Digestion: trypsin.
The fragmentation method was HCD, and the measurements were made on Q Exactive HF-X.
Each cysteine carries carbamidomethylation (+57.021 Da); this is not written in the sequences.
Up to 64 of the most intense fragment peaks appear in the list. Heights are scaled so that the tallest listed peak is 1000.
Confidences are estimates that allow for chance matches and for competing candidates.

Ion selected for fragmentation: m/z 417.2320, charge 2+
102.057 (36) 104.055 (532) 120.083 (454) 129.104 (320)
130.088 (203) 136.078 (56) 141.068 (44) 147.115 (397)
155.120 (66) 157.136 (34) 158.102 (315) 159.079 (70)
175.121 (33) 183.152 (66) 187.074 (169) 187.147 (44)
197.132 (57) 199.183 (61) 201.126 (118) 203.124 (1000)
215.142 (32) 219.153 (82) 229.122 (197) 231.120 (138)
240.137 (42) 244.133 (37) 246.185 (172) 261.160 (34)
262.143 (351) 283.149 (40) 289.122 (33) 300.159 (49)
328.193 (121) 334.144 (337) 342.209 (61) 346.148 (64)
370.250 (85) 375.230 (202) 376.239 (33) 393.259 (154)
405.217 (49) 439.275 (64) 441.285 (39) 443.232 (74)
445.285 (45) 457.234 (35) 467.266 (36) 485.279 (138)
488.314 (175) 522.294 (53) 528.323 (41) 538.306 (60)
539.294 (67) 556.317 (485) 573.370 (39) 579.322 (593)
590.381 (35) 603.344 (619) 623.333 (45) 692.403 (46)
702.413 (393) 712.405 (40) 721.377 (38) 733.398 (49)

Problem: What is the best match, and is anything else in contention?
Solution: MVDLLDK - 99%

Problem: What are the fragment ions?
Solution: y1 at 147.115, y2 at 262.143, y3 at 375.230, y4 at 488.314, y5 at 603.344, y6 at 702.413, b2 at 231.120, b3 at 346.148, y1-H2O at 129.104, y1-NH3 at 130.088, y2-H2O at 244.133, a2 at 203.124, int. DL-CO at 201.126, int. DL at 229.122, int. VDL at 328.193, int. DLL at 342.209, int. DLLD at 457.234, imm. M at 104.055
Probable second peptide in the scan: KQIDALGEFVK/3 at m/z 416.58, with y2 at 246.185, b3 at 370.250, b4 at 485.279, b5 at 556.317, y5 at 579.322, y6 at 692.403